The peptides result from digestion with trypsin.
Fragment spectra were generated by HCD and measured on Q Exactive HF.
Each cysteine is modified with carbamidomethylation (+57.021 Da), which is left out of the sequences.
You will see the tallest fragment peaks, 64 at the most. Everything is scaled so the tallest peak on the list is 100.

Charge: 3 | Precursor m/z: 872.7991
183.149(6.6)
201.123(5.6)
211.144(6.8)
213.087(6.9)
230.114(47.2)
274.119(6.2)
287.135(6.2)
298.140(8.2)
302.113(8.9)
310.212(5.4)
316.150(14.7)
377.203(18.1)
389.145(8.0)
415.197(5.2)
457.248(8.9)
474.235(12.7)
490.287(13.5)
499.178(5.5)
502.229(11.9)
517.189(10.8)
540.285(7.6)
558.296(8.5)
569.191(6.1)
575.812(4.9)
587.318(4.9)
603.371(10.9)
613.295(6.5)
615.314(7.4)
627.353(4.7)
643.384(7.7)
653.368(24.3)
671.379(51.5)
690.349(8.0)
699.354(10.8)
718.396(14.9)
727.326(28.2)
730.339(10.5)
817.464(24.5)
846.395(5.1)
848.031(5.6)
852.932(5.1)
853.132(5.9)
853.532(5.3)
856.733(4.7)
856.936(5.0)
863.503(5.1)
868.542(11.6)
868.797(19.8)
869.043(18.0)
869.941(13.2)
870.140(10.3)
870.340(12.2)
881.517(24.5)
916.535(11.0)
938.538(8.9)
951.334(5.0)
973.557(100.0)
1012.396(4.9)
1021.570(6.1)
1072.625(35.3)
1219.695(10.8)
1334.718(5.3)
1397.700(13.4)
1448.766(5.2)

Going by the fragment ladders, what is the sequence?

Precursor record: m/z 872.7991 | charge 3+ | neutral mass 2615.375 Da.

The y series goes from the C-terminus, and its starting value is water plus a proton (19.018):
y 377.203: +358.185 = an unassigned stretch
y 490.287: +113.084 = L/I
y 603.371: +113.084 = L/I
y 718.396: +115.025 = D
y 817.464: +99.068 = V
y 916.535: +99.071 = V
y 973.557: +57.022 = G
y 1072.625: +99.068 = V
y 1219.695: +147.070 = F
y 1334.718: +115.023 = D
y 1448.766: +114.048 = N
From the final y ion to the whole peptide (MH+): 1167.62 = an unassigned stretch

b series, reading in from the N-terminus, initial value a proton (1.007):
b2 211.144: +210.137 = a gap, perhaps L/I + P
b3 310.212: +99.068 = V
b4 457.248: +147.036 = M(+15.99)
b5 558.296: +101.048 = T
b6 671.379: +113.083 = L/I
b8 881.517: +210.138 = a gap, perhaps L/I + P
b9 938.538: +57.021 = G
b 1397.700: +459.162 = an unassigned stretch

The complement of y 1448.766 lies 230.09 from b 938.538: a gap, perhaps E + T

That gives <gap 210.137>VM(ox)TL<gap 210.138>G<gap 230.09>NDFVGVVDLL<gap 358.185>; these steps do not settle the rest. L = Leu or Ile.

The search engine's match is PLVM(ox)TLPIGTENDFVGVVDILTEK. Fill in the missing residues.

PL weighs 210.137, for the gap of 210.137.
PI weighs 210.137, for the gap of 210.138.
TE weighs 230.090, for the gap of 230.09.
TEK weighs 358.185, for the gap of 358.185.
Calculated mass 2615.377 Da; observed 2615.375 Da.

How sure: 99%
Assignments: y3 = 377.203, y4 = 490.287, y5 = 603.371, y6 = 718.396, y7 = 817.464, y8 = 916.535, y9 = 973.557, y10 = 1072.625, y11 = 1219.695, y12 = 1334.718, y13 = 1448.766, b2 = 211.144, b3 = 310.212, b4 = 457.248, b5 = 558.296, b6 = 671.379, b8 = 881.517, b9 = 938.538, b13 = 1397.700, b5-H2O = 540.285, b6-H2O = 653.368, b8-H2O = 863.503, b10-H2O = 1021.570, a2 = 183.149, a6 = 643.384